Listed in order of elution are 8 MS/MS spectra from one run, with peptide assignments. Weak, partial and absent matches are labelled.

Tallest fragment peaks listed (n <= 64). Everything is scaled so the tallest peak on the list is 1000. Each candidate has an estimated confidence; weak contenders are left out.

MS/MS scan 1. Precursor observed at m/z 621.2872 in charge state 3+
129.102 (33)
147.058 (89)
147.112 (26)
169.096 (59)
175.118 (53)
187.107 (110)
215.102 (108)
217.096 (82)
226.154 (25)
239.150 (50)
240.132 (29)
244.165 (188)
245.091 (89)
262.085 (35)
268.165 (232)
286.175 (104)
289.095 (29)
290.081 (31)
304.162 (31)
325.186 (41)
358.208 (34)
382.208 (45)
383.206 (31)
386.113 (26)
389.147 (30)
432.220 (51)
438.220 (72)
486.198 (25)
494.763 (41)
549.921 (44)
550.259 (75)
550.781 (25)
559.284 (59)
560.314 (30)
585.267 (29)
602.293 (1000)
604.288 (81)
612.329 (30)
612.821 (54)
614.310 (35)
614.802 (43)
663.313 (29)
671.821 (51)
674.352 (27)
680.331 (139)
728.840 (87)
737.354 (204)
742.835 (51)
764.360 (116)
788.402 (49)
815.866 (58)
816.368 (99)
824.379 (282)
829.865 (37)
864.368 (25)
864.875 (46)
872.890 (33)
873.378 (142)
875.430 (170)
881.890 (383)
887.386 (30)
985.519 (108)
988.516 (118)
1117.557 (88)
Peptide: VDC[+71.0371]NNQELSNNKQER
Estimated confidence: 90%
Fragment matches: 175.118 y1+, 187.107 a2+, 215.102 b2+, 262.085 int(DC[+71.0371]-CO), 289.095 int(C[+71.0371]N), 290.081 int(DC[+71.0371]), 304.162 y2+, 389.147 b3+, 432.220 y3+, 438.220 y7++, 494.763 y8++, 549.921 y13+++, 550.259 y13+++ isotope, 559.284 y9++, 560.314 y4+, 614.310 y10-H2O++, 614.802 y10-NH3++, 671.821 y11-NH3++, 674.352 y5+, 680.331 y11++, 728.840 y12-NH3++, 737.354 y12++, 788.402 y6+, 815.866 y13-NH3++, 816.368 y13-NH3++ isotope, 824.379 y13++, 872.890 y14-H2O++, 873.378 y14-NH3++, 875.430 y7+, 881.890 y14++, 988.516 y8+, 1117.557 y9+

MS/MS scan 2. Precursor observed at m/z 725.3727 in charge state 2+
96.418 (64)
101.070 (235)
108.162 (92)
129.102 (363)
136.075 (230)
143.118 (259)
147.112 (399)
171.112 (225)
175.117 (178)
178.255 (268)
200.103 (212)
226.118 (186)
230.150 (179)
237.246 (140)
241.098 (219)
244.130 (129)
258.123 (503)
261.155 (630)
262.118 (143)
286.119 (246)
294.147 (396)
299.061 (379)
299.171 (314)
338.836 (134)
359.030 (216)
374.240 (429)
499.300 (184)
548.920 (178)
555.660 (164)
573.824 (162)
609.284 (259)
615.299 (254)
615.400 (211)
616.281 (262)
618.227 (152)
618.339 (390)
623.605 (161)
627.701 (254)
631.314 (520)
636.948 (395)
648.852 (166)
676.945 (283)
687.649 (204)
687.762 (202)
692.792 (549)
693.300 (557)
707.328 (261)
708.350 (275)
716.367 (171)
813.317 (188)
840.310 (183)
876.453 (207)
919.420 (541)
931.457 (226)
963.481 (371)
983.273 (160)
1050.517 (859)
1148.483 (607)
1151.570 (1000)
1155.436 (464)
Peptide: VAQTSSC[+71.0371]NTLLNK
Estimated confidence: 90%
Fragment matches: 101.070 imm Q, 129.102 y1-H2O+, 143.118 a2+, 147.112 y1+, 171.112 b2+, 244.130 y2-NH3+, 261.155 y2+, 299.171 b3+, 374.240 y3+, 631.314 y11-H2O++, 716.367 prec-H2O++, 876.453 y7+, 963.481 y8+, 1050.517 y9+, 1151.570 y10+

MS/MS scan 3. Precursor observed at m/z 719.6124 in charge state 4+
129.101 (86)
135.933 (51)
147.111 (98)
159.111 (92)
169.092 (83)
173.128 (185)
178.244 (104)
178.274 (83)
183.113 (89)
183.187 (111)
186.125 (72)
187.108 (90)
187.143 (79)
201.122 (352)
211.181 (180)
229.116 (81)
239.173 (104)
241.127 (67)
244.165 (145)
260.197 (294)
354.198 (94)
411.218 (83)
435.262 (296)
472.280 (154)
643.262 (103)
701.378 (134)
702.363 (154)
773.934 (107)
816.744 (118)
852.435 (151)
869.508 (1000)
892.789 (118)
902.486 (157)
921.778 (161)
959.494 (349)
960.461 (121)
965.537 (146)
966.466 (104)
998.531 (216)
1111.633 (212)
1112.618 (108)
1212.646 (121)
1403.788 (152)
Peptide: ISVESGGC[+71.0371]HGFQYNLTLEPATKPDIK
Estimated confidence: 60%
Fragment matches: 129.101 y1-H2O+, 147.111 y1+, 159.111 int(SV-CO), 173.128 a2+, 183.113 b2-H2O+, 187.108 int(SV), 201.122 b2+, 229.116 int(VE), 260.197 y2+, 411.218 b4-H2O+, 435.262 y8++, 472.280 y4+, 869.508 y8+, 959.494 y17-NH3++, 1111.633 y10+

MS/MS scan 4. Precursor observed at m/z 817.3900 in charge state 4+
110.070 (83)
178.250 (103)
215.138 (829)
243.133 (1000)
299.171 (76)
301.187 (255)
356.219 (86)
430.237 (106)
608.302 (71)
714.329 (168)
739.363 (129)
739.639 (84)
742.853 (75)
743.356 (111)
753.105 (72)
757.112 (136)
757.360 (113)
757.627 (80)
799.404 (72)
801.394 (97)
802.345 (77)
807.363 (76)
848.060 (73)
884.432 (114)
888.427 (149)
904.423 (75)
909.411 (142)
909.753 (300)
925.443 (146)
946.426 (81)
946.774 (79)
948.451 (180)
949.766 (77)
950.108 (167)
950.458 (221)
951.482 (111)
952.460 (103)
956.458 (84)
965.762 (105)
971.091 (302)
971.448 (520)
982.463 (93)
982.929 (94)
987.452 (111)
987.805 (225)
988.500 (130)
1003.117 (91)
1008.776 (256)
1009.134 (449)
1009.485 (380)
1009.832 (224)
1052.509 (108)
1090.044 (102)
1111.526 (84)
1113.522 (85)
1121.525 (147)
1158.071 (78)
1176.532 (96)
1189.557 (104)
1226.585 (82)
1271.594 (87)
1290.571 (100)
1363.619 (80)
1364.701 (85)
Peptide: LELGQGQYHSIEHYALHDNIM[+15.9949]EEIEGPK
Estimated confidence: 90%
Modifications: oxidation on M21; Calculated monoisotopic mass: 3265.5350 Da; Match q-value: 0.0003
Fragment matches: 110.070 imm H, 215.138 a2+, 243.133 b2+, 299.171 int(LGQ), 301.187 y3+, 356.219 b3+, 430.237 y4+, 714.329 y12++, 801.394 y7+, 884.432 y8-CH4SO+, 909.411 y23+++, 909.753 y23+++ isotope, 946.426 b24+++, 948.451 y8+, 956.458 y16++, 1009.485 b9-NH3+, 1113.522 b10+, 1189.557 y20++, 1226.585 y11-CH4SO+, 1290.571 y11+, 1363.619 y23++

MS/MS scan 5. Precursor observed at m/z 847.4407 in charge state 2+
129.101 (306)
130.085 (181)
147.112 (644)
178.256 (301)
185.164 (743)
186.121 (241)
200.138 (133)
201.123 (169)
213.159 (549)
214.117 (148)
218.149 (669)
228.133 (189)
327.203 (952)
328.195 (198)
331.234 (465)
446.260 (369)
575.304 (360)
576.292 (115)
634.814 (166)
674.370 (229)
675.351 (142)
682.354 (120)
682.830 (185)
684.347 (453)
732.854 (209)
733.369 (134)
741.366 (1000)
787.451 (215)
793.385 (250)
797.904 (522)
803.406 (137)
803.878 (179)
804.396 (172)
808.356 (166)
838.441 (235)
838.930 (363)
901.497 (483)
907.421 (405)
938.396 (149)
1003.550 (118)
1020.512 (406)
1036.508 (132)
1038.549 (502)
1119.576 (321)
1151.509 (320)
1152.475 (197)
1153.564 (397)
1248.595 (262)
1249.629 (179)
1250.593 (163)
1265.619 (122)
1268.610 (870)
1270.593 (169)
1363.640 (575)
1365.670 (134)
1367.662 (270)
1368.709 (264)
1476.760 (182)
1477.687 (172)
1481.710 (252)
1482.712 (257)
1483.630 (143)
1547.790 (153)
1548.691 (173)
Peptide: VLNVDDHNLVEDLAK
Estimated confidence: 99%
Modifications: none; Calculated monoisotopic mass: 1692.8683 Da; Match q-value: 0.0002
Fragment matches: 129.101 y1-H2O+, 130.085 y1-NH3+, 147.112 y1+, 185.164 a2+, 186.121 int(NV-CO), 200.138 y2-H2O+, 201.123 y2-NH3+, 213.159 b2+, 214.117 int(NV), 218.149 y2+, 228.133 int(LN), 327.203 b3+, 331.234 y3+, 446.260 y4+, 575.304 y5+, 634.814 y11++, 674.370 y6+, 675.351 y12-H2O++, 684.347 y12++, 732.854 y13-NH3++, 741.366 y13++, 787.451 y7+, 793.385 b7+, 797.904 y14++, 838.441 prec-H2O++, 838.930 prec-NH3++, 901.497 y8+, 907.421 b8+, 1020.512 b9+, 1038.549 y9+, 1119.576 b10+, 1153.564 y10+, 1250.593 y11-H2O+, 1268.610 y11+, 1363.640 b12+, 1367.662 y12+, 1476.760 b13+, 1481.710 y13+, 1482.712 y13+ isotope, 1547.790 b14+

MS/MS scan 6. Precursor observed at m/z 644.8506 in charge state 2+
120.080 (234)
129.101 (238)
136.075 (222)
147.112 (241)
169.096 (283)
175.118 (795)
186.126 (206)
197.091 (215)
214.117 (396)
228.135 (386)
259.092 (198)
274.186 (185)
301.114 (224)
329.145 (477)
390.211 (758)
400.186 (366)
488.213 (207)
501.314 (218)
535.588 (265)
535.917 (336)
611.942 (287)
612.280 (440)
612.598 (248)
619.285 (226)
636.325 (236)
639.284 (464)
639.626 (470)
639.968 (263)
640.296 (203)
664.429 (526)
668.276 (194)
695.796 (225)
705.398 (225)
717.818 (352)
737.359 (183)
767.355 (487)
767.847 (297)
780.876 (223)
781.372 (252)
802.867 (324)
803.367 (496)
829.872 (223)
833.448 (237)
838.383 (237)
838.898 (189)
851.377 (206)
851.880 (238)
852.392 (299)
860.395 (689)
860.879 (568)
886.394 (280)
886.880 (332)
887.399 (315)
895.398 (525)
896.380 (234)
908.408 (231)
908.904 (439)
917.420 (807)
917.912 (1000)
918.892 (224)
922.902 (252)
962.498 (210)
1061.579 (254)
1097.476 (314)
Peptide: LNVEQSLAC[+71.0371]LK
Estimated confidence: 90%
Fragment matches: 129.101 y1-H2O+, 147.112 y1+, 228.135 b2+, 705.398 y6+, 833.448 y7+, 962.498 y8+, 1061.579 y9+

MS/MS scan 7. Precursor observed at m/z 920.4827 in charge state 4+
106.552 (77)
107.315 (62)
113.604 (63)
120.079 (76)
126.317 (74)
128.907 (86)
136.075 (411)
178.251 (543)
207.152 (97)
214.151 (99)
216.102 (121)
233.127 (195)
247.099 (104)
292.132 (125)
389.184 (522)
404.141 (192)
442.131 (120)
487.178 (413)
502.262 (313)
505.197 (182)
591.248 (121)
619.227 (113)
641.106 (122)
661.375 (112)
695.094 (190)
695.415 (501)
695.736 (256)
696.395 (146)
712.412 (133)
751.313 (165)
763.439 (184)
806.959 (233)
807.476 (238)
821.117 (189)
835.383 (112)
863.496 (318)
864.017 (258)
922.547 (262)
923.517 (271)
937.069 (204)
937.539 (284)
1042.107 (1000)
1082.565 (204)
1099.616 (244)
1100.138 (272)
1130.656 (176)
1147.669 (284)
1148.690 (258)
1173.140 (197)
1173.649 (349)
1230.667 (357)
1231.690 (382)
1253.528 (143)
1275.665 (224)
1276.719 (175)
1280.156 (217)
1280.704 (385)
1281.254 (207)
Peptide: [-17.0265]-QEYTNPYQLVDFDPLFISHLGAPKPLHVSLTR
Estimated confidence: 90%
Modifications: cyclisation to pyroglutamate on the N-terminus; Calculated monoisotopic mass: 3677.8882 Da; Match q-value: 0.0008
Fragment matches: 120.079 imm F, 136.075 imm Y, 404.141 b3+, 487.178 b4-H2O+, 502.262 int(PYQL), 505.197 b4+, 619.227 b5+, 712.412 y6+, 763.439 y14++, 806.959 y15++, 807.476 y7-H2O+, 863.496 y16++, 922.547 y8+, 1042.107 y19++, 1099.616 y20++, 1130.656 y10-NH3+, 1147.669 y10+, 1173.140 y21++, 1173.649 y21++ isotope, 1230.667 y22++

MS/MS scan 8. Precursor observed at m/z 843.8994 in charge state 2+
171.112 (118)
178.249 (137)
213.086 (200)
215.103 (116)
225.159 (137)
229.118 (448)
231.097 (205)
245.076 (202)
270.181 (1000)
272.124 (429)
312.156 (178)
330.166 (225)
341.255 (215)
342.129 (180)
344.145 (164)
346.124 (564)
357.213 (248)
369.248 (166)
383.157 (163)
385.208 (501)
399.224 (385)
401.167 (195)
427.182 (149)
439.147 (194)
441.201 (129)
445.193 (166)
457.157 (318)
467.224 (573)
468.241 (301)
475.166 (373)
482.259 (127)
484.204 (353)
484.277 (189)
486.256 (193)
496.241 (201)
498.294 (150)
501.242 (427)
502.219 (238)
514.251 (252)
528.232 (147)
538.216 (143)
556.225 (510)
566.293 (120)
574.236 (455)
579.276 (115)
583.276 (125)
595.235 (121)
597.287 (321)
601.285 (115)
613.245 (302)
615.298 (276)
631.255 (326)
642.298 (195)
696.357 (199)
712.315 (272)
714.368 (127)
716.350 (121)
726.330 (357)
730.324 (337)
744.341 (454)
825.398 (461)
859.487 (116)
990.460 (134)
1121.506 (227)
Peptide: [-17.0265]-QLGNAVMNLFDPNDR
Estimated confidence: 90%
Modifications: cyclisation to pyroglutamate on the N-terminus; Calculated monoisotopic mass: 1685.7832 Da; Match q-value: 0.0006
Fragment matches: 467.224 b5+, 501.242 y4+, 566.293 b6+, 990.460 y8+, 1121.506 y9+

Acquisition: Recorded for this sample: organism: Saccharomyces cerevisiae. Protein cleavage by trypsin. Fragmentation method: HCD.